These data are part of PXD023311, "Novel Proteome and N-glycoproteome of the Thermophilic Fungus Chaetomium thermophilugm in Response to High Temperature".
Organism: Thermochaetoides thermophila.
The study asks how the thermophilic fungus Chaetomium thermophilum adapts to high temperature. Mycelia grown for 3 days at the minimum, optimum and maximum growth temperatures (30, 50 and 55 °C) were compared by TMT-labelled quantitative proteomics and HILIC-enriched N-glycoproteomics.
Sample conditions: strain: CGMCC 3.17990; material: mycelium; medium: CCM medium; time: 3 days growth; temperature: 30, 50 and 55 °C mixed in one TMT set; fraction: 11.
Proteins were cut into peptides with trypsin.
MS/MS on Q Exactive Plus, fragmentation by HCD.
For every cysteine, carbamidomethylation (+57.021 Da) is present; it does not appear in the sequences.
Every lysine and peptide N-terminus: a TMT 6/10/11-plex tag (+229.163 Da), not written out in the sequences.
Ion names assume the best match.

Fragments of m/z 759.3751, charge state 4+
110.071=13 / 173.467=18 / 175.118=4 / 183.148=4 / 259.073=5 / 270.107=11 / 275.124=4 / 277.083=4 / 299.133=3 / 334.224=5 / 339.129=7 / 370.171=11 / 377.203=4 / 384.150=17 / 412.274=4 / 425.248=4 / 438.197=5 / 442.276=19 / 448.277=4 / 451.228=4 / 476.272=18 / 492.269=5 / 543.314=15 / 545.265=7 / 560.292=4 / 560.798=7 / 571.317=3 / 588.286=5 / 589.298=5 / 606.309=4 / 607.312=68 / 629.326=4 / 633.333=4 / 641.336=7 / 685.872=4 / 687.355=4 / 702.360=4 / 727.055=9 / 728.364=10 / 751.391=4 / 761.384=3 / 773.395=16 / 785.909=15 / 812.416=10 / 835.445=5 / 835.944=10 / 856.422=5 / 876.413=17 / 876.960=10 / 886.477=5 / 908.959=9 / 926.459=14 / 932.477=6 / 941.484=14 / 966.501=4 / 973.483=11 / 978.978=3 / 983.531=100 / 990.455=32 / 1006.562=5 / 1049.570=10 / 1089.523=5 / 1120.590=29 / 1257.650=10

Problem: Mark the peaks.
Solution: 175.118 [y1+], 442.276 [y4+], 571.317 [y5+], 702.360 [y6+], 773.395 [y7+], 886.477 [y8+], 983.531 [y9+], 492.269 [y9++], 1120.590 [y10+], 560.798 [y10++], 1257.650 [y11+], 629.326 [y11++], 685.872 [y12++], 785.909 [y14++], 835.445 [y15++], 908.959 [y16++], 606.309 [y16+++], 973.483 [y17++], 377.203 [b1+], 476.272 [b2+], 607.312 [b3+], 761.384 [b5+], 876.413 [b6+], 990.455 [b7+], 1089.523 [b8+], 425.248 [y4-NH3+], 966.501 [y9-NH3+], 876.960 [y16-CH4SO++], 941.484 [y17-CH4SO++], 412.274 [b2-CH4SO+], 543.314 [b3-CH4SO+], 589.298 [b3-H2O+], 812.416 [b6-CH4SO+], 926.459 [b7-CH4SO+], 448.277 [a2+], 259.073 [int. EM(ox)-H2O], 270.107 [int. PGD], 275.124 [int. HH], 277.083 [int. EM(ox)], 384.150 [int. PGDN], 451.228 [int. AEIH], 110.071 [imm. H], 835.944 [y15++ M+1]

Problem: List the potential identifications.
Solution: M(ox)VMPGDNVEM(ox)VAEIHHPIAMEPGLR
Posterior probability: 99%

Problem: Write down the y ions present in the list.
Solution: y1, y4, y5, y6, y7, y8, y9, y10, y11, y12, y14, y15, y16 and y17.

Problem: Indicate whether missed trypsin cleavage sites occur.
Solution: No missed cleavages.

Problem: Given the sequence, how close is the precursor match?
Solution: The error is -1.1 ppm relative to the theoretical m/z of 759.3760.